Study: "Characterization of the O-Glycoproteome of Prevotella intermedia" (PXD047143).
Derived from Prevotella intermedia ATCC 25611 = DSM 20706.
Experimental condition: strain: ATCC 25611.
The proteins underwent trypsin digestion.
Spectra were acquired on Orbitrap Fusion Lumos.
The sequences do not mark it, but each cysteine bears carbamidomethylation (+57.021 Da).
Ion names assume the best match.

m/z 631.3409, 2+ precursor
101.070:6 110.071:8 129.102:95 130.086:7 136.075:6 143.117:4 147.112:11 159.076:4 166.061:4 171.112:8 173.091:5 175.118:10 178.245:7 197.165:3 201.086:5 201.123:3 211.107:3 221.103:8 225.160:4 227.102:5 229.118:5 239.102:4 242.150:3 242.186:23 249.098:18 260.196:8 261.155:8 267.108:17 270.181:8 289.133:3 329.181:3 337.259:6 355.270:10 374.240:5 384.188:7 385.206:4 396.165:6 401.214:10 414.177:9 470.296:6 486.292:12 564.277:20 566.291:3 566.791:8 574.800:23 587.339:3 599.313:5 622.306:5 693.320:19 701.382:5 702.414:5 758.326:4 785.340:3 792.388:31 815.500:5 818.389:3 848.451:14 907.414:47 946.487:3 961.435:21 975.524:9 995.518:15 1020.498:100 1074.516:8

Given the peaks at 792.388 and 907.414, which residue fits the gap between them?
Measured gap 115.026 versus residue mass 115.027: a match to aspartate (D).

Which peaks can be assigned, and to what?
175.12 y1 | 401.21 y3 | 564.28 y4 | 693.32 y5 | 792.39 y6 | 907.41 y7 | 1020.50 y8 | 574.80 y9^2+ | 242.19 b2 | 355.27 b3 | 470.30 b4 | 384.19 y3-NH3 | 566.29 y9-NH3^2+ | 225.16 b2-NH3 | 337.26 b3-H2O | 201.12 int(LD-CO) | 227.10 int(PE) | 229.12 int(LD) | 136.08 immonium Y

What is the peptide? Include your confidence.
LKLDVEYPER
Estimated probability: 0.99
Likely interfering peptide: TGQCLTNIINK (2+), giving 147.11 y1 | 159.08 b2 | 261.16 y2 | 374.24 y3 | 702.41 y6 | 815.50 y7 | 975.52 y8